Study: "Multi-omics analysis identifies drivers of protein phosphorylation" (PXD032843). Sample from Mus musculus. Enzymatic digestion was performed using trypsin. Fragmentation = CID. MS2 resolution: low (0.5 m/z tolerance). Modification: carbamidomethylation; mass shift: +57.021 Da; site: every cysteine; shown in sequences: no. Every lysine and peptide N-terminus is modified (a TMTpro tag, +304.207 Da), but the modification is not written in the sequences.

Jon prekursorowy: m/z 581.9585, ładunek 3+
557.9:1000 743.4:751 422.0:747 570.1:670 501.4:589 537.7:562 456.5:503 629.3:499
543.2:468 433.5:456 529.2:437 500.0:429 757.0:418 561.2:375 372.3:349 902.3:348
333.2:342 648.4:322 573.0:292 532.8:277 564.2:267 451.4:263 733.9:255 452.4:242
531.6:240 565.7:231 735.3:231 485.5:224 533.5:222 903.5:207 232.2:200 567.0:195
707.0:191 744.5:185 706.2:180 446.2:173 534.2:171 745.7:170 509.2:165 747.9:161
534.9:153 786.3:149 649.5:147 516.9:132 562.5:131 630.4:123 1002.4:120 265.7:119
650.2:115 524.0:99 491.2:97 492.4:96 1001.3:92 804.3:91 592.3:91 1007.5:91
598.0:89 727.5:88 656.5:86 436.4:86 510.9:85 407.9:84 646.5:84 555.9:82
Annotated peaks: y2 232.2, y3 333.2, y4 446.2, y5 561.2, y6 648.4, y7 735.3, y8 902.3, y9 1001.3, y9^2 501.4, y10^2 557.9, y12^2 656.5, b4 629.3, b5 743.4, b9^2 592.3, b11^2 706.2, b12^2 757.0, y8-98 804.3, y10-98^2 509.2, b7-98^2 456.5, b8-98^2 500.0, b9-98^2 or y5-18 543.2, b4 13C 630.4, y6 13C 649.5, b5 13C 744.5
Possible sequences:
1. GAPVNVS[+79.9663]SSDLTGR: 90%
2. GAPVNVSS[+79.9663]SDLTGR: 10%
Too few site-determining ions to place the modification firmly.
Mods: phosphorylation on S7
Molecular formula: C63[13C]7H120N19[15N]2O28P
Backbone bonds with an ion: 10 of 13
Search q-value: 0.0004
Stretches of unproven order: G1-A2, P3-V4, G13-R14